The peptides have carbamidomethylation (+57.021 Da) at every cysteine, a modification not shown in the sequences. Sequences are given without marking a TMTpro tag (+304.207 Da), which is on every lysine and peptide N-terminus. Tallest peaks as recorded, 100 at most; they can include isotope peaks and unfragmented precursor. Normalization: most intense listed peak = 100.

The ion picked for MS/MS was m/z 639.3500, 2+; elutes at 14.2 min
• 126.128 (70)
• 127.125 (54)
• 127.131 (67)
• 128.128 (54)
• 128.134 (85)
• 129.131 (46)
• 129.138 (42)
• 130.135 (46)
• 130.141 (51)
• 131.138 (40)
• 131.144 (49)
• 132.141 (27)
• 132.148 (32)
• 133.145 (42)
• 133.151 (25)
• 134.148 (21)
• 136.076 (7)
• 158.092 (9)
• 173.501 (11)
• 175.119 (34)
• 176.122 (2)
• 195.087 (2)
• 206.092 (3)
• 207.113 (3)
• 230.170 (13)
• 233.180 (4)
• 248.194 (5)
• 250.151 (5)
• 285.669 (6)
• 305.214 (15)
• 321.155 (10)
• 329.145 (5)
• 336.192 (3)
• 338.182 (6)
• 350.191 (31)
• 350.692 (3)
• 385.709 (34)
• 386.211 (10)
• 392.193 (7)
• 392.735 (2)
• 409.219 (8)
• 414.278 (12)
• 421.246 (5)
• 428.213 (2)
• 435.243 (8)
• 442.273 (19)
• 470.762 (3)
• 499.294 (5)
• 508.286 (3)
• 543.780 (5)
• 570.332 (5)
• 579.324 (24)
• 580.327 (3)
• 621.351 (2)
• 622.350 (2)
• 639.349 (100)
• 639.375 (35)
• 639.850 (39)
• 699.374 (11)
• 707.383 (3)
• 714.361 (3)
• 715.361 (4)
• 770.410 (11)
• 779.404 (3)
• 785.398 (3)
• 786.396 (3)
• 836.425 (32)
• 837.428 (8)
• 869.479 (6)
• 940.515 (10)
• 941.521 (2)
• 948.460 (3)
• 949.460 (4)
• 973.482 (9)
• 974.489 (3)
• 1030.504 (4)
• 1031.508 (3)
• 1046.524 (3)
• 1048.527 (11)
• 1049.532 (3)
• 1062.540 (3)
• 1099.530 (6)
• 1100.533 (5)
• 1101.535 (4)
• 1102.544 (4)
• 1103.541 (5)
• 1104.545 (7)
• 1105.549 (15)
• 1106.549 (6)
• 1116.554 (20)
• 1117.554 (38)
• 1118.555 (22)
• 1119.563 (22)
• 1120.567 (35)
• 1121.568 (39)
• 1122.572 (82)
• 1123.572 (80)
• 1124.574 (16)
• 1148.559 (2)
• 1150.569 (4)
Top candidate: HGAEAVAYR
Confidence: near certain, 99%
Next best: n/a
Precursor mass error: +0.4 ppm
Explained intensity: 68%
Peak labels: 639.349 precursor++ | 128.134 tag reporter | 126.128 tag reporter | 127.131 tag reporter | 127.125 tag reporter | 128.128 tag reporter | 130.141 tag reporter | 131.144 tag reporter | 129.131 tag reporter | 130.135 tag reporter | 129.138 tag reporter | 133.145 tag reporter | 131.138 tag reporter | 639.850 precursor++ iso1 | 385.709 b5++ | 175.119 y1 | 836.425 y8 | 132.148 tag reporter | 350.191 b4++ | 132.141 tag reporter | 133.151 tag reporter | 579.324 y5 | 134.148 tag reporter | 442.273 b1 | 305.214 cleaved tag | 414.278 a1 | 770.410 b5 | 699.374 b4 | 321.155 y2-NH3 | 386.211 b5++ iso1 | 940.515 b7 | 158.092 y1-NH3 | 837.428 y8 iso1 | 409.219 y3 | 435.243 b6++ | 392.193 y3-NH3 | 136.076 imm. Y | 869.479 b6 | 338.182 y2 | 329.145 int(GAEA) | 570.332 b3 | 499.294 b2 | 779.404 y7 | 350.692 b4++ iso1 | 470.762 b7++ | 580.327 y5 iso1 | 508.286 y4 | 176.122 y1 iso1 | 941.521 b7 iso1

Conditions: The sample was taken from Rattus norvegicus. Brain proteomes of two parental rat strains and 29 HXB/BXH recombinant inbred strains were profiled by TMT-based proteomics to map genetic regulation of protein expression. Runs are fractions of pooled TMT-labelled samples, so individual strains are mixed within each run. The sample: material: whole brain. Proteins were cut into peptides with trypsin. Instrument and fragmentation method: Orbitrap Fusion, HCD.